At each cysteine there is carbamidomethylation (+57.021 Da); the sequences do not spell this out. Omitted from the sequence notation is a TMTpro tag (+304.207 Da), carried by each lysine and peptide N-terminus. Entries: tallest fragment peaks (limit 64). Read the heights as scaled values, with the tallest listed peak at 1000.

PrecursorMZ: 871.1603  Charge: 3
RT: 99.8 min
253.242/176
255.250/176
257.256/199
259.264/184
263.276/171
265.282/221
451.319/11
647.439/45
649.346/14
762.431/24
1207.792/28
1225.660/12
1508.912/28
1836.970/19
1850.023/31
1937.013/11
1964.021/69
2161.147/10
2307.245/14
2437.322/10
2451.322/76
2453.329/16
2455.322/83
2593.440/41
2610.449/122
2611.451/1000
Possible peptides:
1. SQELPEDWDKQPVK - 90%
PTMs: only the fixed ones; Molecular formula: C99[13C]21H190N22[15N]6O35; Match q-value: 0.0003; Observed mass: 2610.459 Da; Specificity: one end was not made by the enzyme
Peak identities: 451.319 is y1, 647.439 is y3, 649.346 is b3, 762.431 is b4, 1207.792 is y5, 1508.912 is y7, 1836.970 is b10, 1850.023 is y10, 2161.147 is b13, 2611.451 is p

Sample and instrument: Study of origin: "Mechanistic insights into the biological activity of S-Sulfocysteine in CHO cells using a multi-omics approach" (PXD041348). The sample is from Cricetulus griseus. Sample details: run type: fraction series; strain: CHO-K1 GS; material: cells; extract: tryptic peptides, high pH reversed-phase fraction; fraction: fraction 3. Proteins were proteolysed with trypsin. These spectra were measured on timsTOF Pro.